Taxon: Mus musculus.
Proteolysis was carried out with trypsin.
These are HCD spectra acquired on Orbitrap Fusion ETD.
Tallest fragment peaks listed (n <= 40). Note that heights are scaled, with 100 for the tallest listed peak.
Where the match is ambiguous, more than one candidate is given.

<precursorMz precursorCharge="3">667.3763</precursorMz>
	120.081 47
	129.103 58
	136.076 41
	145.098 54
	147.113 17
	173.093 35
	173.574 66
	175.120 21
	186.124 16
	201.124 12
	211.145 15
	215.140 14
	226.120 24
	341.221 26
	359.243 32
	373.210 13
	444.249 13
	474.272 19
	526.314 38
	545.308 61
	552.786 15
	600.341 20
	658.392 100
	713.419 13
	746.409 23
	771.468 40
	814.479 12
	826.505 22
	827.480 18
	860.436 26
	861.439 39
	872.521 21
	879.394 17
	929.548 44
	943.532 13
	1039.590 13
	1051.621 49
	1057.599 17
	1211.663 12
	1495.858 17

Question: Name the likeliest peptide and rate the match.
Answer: TAFGKPLVEQGTILADIAR (99%)

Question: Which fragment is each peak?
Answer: 120.081 (F immonium), 145.098 (a2), 173.093 (b2), 175.120 (y1), 186.124 (int. GK), 211.145 (int. PL), 215.140 (int. TI), 359.243 (y3), 474.272 (y4), 545.308 (y5), 658.392 (y6), 771.468 (y7), 814.479 (b8), 872.521 (y8), 929.548 (y9), 943.532 (b9), 1039.590 (y10-H2O), 1057.599 (y10), 1495.858 (y14)

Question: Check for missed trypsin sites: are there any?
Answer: No missed cleavages.

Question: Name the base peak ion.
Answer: Ion y6 is the peak at m/z 658.392: the last 6 residues (LADIAR), charge 1+.

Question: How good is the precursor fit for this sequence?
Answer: -1.6 ppm, based on a calculated m/z of 667.3774.